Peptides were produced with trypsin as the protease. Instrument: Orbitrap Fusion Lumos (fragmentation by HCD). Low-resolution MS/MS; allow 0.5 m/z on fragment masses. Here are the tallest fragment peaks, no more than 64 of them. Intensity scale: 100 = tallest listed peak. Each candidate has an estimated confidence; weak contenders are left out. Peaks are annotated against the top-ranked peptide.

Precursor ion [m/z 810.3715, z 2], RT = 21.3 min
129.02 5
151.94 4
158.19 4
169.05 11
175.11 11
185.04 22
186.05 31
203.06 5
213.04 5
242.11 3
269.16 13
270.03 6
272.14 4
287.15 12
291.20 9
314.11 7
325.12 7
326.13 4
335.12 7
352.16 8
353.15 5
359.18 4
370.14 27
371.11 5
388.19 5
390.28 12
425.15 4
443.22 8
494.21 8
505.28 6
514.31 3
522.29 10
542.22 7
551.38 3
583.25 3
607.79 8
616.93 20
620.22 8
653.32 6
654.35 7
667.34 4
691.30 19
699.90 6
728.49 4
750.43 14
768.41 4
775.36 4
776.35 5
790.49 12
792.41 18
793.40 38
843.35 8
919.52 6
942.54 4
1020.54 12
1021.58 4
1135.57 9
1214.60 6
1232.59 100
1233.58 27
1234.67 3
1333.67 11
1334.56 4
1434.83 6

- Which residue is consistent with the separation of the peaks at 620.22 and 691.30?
  That is a gap of 71.08, so it matches alanine (A) (residue mass 71.04).

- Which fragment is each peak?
  y12 = 1232.59 | b2 = 186.05 | y12 iso1 = 1233.58 | b4-H2O = 370.14 | y12^2 = 616.93 | y7 = 691.30 | b3-H2O = 269.16 | y4 = 390.28 | y8 = 790.49 | y10 = 1020.54 | b3 = 287.15 | y13 = 1333.67 | b2-NH3 = 169.05 | y3 = 291.20 | y11 = 1135.57 | y12-H2O^2 = 607.79 | y6 = 620.22 | y5 = 505.28 | y9 = 919.52 | y12-H2O = 1214.60 | y14 = 1434.83 | b4 = 388.19 | y13 iso1 = 1334.56 | y13^2 = 667.34 | a2 = 158.19 | y10 iso1 = 1021.58 | b6-NH3 = 583.25

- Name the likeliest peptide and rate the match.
  GQTTPDTEVADDVGSK (secure)